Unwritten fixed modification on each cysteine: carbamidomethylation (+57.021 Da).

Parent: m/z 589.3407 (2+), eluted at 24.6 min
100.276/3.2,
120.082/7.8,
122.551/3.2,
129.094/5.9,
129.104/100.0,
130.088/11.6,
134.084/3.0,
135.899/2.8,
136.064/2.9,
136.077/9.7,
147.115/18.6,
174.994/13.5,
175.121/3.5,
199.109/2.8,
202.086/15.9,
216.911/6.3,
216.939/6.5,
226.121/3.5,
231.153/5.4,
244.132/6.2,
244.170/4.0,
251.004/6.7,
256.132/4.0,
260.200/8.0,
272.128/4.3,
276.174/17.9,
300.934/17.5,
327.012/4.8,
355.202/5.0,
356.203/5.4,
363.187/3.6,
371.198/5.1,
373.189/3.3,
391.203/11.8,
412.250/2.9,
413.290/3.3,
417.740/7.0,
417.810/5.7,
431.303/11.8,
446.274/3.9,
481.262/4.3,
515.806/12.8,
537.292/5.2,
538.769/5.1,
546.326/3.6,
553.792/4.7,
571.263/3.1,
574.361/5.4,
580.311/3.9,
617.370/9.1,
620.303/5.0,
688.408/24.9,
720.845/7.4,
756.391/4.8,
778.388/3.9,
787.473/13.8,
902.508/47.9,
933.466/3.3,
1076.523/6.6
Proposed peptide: FKDVAADKGVK, probability 99%
PTMs: none | Elemental formula: C53H88N14O16 | Calculated monoisotopic mass: 1176.6503 Da | Mass error: +14.1 ppm | Share of listed intensity explained: 54% | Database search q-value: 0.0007 | Protein: Dihydrolipoamide acetyltransferase component of pyruvate dehydrogenase complex (RAK27_16750, A0AAW9K7Y3) | Protein positions: 355-365 | Taxon: Carnobacterium maltaromaticum | Neutral mass: 1176.667 Da | Residues whose order the peaks leave open: A6-D7, K8-V10
Labelled peaks: y1-H2O+ at 129.104, y9+ at 902.508, y7+ at 688.408, y1+ at 147.115, b2+ at 276.174, y8+ at 787.473, y10++ at 515.806, b3+ at 391.203, y4+ at 431.303, y1-NH3+ at 130.088, y6+ at 617.370, imm F at 120.082, y4-H2O+ at 413.290, b3-H2O+ at 373.189

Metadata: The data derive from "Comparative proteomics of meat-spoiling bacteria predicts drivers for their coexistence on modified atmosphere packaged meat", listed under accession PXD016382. The sample: material: bacterial cells; medium: meat simulation medium; time: exponential growth phase. Cleavage enzyme: trypsin. Mass spectrometer Q Exactive HF-X, fragmentation HCD.